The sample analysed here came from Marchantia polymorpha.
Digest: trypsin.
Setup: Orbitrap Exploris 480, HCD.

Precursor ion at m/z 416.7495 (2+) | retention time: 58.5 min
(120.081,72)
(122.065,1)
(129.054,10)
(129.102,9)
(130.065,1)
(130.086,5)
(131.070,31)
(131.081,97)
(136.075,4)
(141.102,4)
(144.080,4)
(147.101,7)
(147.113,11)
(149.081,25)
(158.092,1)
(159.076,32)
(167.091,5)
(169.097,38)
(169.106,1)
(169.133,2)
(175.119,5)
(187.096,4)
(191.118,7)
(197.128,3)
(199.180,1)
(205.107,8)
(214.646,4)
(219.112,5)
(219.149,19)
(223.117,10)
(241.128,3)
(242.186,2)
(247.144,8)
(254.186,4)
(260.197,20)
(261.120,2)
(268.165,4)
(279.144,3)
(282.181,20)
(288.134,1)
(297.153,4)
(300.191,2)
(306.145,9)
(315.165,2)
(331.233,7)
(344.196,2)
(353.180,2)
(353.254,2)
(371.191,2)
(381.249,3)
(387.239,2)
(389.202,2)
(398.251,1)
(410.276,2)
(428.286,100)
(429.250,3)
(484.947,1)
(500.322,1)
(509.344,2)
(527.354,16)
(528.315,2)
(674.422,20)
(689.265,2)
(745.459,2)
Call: SAFVPAIK, probability 99%
Molecular formula: C40H65N9O10
Calculated mass: 831.4854 Da
Mass error: -1.2 ppm
Intensity explained: 76%
Backbone bonds with an ion: 7 of 7
Protein match: RuBisCO large subunit-binding protein subunit alpha, chloroplastic (AXG93_509s1240, A0A176WBB0)
Location: 486-493
Precursor neutral mass: 831.484 Da
Specificity: one end was not made by the enzyme
Order not fixed by the main ion series: none
Fragment annotation: 120.081 (imm. F), 129.102 (y1-H2O+), 130.086 (y1-NH3+), 131.081 (a2+), 141.102 (int. PA-CO), 147.113 (y1+), 159.076 (b2+), 169.097 (int. PA), 169.133 (int. VP-CO), 191.118 (int. AF-CO), 197.128 (int. VP), 214.646 (y4++), 219.112 (int. AF), 219.149 (int. FV-CO), 242.186 (y2-H2O+), 247.144 (int. FV), 260.197 (y2+), 268.165 (int. VPA), 282.181 (int. PAI), 288.134 (b3-H2O+), 306.145 (b3+), 331.233 (y3+), 344.196 (int. FVP), 381.249 (int. VPAI), 410.276 (y4-H2O+), 428.286 (y4+), 527.354 (y5+), 674.422 (y6+), 745.459 (y7+)